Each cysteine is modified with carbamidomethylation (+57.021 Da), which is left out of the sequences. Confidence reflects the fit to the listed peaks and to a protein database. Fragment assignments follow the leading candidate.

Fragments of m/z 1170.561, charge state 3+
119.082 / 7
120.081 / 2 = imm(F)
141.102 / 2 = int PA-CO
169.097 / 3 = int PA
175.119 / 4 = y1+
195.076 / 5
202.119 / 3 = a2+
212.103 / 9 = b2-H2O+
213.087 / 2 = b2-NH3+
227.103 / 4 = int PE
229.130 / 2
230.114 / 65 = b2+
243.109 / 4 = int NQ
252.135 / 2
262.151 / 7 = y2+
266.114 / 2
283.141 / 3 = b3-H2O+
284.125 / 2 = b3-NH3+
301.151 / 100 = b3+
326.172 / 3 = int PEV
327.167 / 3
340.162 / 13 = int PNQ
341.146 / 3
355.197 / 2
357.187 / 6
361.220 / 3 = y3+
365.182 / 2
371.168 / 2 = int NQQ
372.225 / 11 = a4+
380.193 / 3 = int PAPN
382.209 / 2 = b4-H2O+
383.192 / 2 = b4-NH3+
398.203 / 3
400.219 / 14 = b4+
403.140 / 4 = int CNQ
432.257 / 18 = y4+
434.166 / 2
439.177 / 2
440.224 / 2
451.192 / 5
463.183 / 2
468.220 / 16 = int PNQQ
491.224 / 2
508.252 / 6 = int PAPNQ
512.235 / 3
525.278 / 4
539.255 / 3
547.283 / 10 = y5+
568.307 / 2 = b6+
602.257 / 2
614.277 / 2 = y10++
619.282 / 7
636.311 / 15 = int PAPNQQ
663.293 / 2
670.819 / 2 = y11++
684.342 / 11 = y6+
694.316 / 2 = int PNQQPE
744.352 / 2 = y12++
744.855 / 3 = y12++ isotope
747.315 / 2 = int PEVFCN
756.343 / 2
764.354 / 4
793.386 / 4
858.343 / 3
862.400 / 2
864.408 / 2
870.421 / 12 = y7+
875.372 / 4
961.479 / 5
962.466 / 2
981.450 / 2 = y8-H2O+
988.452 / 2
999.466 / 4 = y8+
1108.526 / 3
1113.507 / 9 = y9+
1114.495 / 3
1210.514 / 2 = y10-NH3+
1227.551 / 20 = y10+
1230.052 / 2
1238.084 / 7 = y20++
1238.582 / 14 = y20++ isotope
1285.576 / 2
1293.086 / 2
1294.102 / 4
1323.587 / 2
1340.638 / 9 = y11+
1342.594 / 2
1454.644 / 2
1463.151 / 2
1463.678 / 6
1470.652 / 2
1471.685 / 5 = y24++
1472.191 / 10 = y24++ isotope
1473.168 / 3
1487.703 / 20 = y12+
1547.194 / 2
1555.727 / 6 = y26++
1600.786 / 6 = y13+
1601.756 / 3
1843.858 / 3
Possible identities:
#1 TQAVPAPNQQPEVFCNQIFINNEWHDAVSR, 99%
Elemental formula: C154H229N45O48S
Share of listed intensity explained: 77%
Source protein: Aldehyde dehydrogenase, mitochondrial (ALDH2, P05091)
Taxon: Homo sapiens
Observed mass: 3508.661 Da
Order taken from the database: T1-Q2, P5-A6, P7-Q10, P11-Q17

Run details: This sample is of Homo sapiens origin. The sample: clinical group: histologically normal; time: adult; material: kidney; extract: SDS-PAGE gel protein fractionation; method: gel fractionation, LTQ Orbitrap Elite; fraction: 21. Frag. method: HCD.